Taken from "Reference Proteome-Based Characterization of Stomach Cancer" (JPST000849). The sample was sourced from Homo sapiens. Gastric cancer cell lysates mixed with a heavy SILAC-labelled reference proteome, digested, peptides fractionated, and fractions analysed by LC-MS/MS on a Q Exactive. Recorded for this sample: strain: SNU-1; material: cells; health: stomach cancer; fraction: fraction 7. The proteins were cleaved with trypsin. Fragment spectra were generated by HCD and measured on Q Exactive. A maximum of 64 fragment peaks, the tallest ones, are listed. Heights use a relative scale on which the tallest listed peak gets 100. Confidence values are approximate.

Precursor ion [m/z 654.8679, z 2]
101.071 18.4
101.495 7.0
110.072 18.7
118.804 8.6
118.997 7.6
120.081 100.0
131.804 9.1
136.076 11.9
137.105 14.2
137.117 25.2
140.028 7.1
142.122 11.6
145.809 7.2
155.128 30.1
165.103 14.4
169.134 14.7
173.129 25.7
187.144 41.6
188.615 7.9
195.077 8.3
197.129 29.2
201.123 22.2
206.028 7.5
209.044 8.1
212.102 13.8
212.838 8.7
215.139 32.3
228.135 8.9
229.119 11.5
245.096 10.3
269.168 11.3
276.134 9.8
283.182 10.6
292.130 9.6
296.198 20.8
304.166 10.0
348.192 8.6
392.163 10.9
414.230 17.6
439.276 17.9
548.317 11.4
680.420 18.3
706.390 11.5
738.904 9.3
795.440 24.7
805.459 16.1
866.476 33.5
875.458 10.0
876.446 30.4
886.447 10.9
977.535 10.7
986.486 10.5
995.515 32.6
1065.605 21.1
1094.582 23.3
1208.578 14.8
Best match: LTVEADLQGLNK[+8.0142]
Match confidence: very strong, 99%
Modifications: a heavy SILAC label on K12
Theoretical neutral mass: 1307.7176 Da
Precursor error: +2.8 ppm
Cleavages seen: 8 of 11
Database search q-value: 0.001
Observed mass: 1307.721 Da
Order not shown by the fragments: L1-T2, L7-Q8, G9-L10
Peak identities: a2 (187.144); y8 (866.476); y9 (995.515); b2 (215.139); y1 (155.128); b2-H2O (197.129); y1-H2O (137.117); y7 (795.440); y10 (1094.582); b3-H2O (296.198); imm(Q) (101.071); y6 (680.420); y4 (439.276); y2 (269.168)